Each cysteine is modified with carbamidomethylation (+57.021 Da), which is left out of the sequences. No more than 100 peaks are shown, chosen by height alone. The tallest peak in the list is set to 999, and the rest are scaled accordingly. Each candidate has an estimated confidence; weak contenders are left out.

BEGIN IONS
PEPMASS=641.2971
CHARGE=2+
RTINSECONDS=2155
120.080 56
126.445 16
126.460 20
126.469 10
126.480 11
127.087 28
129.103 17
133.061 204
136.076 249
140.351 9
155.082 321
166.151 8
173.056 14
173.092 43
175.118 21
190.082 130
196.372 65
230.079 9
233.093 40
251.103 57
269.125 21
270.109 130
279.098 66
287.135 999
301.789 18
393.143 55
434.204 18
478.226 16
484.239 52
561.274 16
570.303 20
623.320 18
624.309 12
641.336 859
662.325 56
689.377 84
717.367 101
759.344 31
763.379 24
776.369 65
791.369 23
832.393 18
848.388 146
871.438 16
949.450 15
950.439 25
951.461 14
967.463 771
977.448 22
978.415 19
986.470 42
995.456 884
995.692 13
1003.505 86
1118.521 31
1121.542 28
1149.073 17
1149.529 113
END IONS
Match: YDNLREGFPGN - almost certain, 99%
Cleavages seen: 10 of 10
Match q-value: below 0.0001
Source protein: chitinase (SMACR_06074, A0A8S8ZG41)
Residues: 518-528
Neutral mass: 1280.580 Da
Residues whose order the peaks leave open: none
Ions assigned: 120.08 imm. F, 127.09 internal PG-CO, 133.06 y1, 136.08 imm. Y, 155.08 internal PG, 173.06 y2-NH3, 190.08 y2, 230.08 internal DN, 251.10 a2, 269.13 y3-H2O, 270.11 y3-NH3, 279.10 b2, 287.14 y3, 393.14 b3, 434.20 y4, 662.33 b5, 759.34 y7-NH3, 763.38 a6, 776.37 y7, 791.37 b6, 848.39 b7, 871.44 y8-H2O, 967.46 a8, 977.45 b8-H2O, 986.47 y9-NH3, 995.46 b8, 1003.51 y9, 1118.52 y10, 1121.54 a10, 1149.53 b10

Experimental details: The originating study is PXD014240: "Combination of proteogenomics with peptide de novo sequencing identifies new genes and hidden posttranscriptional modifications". This one is from Sordaria macrospora. Experimental condition: strain: R19027 (wild type); genotype: wild type; genome: PRJNA391581; material: mycelium; time: 7 days; medium: BMM liquid medium; method: trypsin digestion, pH 8. Enzyme: trypsin.